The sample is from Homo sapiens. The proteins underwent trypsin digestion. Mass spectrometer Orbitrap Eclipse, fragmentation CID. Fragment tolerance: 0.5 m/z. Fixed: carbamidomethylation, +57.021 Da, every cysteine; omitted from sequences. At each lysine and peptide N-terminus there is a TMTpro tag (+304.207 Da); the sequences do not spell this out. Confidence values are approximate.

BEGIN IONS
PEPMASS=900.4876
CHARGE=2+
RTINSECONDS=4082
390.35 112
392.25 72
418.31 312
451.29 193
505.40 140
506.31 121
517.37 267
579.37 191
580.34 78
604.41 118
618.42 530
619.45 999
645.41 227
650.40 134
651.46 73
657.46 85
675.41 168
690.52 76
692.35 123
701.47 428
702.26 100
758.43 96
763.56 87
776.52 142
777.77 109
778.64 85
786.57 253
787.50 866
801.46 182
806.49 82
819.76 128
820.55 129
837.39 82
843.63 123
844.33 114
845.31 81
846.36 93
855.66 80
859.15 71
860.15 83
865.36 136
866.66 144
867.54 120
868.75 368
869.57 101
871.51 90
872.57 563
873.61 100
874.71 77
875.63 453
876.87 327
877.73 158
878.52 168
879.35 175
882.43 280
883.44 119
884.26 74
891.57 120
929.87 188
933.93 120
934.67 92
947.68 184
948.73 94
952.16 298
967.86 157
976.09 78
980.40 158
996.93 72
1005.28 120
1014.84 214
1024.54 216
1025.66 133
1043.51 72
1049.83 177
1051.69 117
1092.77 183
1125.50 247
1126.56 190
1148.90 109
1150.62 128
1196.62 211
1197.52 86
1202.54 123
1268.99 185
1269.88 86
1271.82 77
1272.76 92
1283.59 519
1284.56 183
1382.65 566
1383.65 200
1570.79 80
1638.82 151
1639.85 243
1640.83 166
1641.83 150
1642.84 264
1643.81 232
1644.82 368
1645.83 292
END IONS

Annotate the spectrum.
650.40 y5 | 806.49 y7 | 1024.54 y9 | 1125.50 y10 | 1196.62 y11 | 1283.59 y12 | 1382.65 y13 | 418.31 b1 | 517.37 b2 | 604.41 b3 | 675.41 b4 | 776.52 b5 | 1051.69 b8 | 1150.62 b9 | 657.46 b4-H2O | 758.43 b5-H2O | 390.35 a1 | 891.57 p-H2O 2+ | 651.46 y5 iso1 | 1025.66 y9 iso1 | 1126.56 y10 iso1 | 1197.52 y11 iso1 | 1284.56 y12 iso1 | 1383.65 y13 iso1

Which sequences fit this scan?
LVSATMSGVTTCLR, 99%

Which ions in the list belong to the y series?
y5, y7, y9, y10, y11, y12 and y13.

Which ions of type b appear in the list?
b1, b2, b3, b4, b5, b8 and b9.

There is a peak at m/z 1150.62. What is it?
m/z 1150.62 represents b9, namely the first 9 residues (LVSATMSGV), charge 1+.

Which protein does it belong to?
Tubulin beta-4A chain (TUBB4A, P04350), residues 228 to 241; the same sequence is also encoded elsewhere (other genes: 6).